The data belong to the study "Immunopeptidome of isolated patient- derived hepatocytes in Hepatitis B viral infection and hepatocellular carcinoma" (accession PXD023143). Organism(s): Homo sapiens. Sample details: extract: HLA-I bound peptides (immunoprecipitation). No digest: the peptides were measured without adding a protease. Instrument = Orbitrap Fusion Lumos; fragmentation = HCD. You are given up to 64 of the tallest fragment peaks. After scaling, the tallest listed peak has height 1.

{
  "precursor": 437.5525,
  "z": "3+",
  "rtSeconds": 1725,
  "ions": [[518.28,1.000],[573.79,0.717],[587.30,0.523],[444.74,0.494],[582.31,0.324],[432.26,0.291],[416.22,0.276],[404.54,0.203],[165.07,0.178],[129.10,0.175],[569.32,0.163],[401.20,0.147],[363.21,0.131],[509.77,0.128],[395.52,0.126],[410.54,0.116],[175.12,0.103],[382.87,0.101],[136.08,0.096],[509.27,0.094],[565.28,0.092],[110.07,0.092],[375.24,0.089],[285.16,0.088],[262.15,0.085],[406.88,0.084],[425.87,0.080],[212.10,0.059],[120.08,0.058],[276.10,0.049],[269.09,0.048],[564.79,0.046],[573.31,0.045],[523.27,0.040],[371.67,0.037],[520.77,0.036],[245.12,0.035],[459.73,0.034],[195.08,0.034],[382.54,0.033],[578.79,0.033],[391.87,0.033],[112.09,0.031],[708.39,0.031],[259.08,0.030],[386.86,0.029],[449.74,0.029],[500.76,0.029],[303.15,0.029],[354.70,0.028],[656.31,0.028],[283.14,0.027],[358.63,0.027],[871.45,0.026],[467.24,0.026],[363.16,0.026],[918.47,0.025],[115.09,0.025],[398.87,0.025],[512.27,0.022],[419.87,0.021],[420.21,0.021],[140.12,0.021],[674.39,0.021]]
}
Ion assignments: {"y8 2+": 518.28, "y9-NH3 2+": 573.79, "y7 2+": 444.74, "y9 2+": 582.31, "y4": 432.26, "parent-CH4SO 3+": 416.22, "y5": 569.32, "y6 2+": 363.21, "y8-NH3 2+": 509.77, "y1": 175.12, "imm(Y)": 136.08, "y8-H2O 2+": 509.27, "imm(H)": 110.07, "y3": 375.24, "y5 2+": 285.16, "y2": 262.15, "b2-CH4SO": 212.10, "imm(F)": 120.08, "b2": 276.10, "y9-H2O 2+": 573.31, "b5 2+": 371.67, "y2-NH3": 245.12, "imm(R-NH3)": 112.09, "y6-NH3": 708.39, "b2-NH3": 259.08, "y6-NH3 2+": 354.70, "y7-NH3": 871.45, "int FYR": 467.24, "b5-NH3 2+": 363.16}
Sequence: M(ox)QFYRHGISR (firm, 99%)
Modifications: oxidation on M1 | Precursor error: +0.5 ppm | Share of listed intensity explained: 65% | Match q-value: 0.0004 | Protein match: Cathepsin F (CTSF, Q9UBX1) | Species: Homo sapiens | Observed mass: 1309.636 Da